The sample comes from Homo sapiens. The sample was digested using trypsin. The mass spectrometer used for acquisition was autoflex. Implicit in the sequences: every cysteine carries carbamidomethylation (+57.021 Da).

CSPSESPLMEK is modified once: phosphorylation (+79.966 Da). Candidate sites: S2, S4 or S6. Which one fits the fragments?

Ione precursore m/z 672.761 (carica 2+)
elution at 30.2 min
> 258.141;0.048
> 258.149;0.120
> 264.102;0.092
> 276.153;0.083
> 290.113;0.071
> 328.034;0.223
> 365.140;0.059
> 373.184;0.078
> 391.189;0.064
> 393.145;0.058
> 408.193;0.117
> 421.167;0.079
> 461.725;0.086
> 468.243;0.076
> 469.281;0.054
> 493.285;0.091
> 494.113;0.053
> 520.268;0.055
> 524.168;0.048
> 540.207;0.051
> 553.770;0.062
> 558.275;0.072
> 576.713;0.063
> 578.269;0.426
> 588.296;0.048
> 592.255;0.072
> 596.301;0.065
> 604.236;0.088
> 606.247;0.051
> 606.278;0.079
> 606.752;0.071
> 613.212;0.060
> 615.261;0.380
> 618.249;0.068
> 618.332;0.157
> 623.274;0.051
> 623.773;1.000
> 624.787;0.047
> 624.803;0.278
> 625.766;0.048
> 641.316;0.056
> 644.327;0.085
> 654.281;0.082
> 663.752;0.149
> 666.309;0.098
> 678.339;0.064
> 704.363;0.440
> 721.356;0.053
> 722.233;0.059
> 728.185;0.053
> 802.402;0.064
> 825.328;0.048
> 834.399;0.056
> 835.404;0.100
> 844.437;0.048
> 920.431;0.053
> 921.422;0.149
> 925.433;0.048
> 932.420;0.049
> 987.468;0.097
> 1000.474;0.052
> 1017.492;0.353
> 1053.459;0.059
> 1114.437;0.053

Modified at S2: CS(ph)PSESPLMEK. When tested against b2 at 328.034, y8 at 920.431 and y9 at 1017.492, the placement at S2 holds and the placement at S4 does not. b2 at 328.034, y6 at 704.363 and y9 at 1017.492 will fit S2 but will not fit S6.

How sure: near certain, 99%
Fragment annotation: 258.14 [y2-H2O], 276.15 [y2], 328.03 [b2], 408.19 [y7-H2O^2+], 494.11 [b4-H2O], 520.27 [y4], 623.77 [parent-H3PO4^2+], 663.75 [parent-H2O^2+], 704.36 [y6], 728.19 [b6], 920.43 [y8], 1000.47 [y9-NH3], 1017.49 [y9]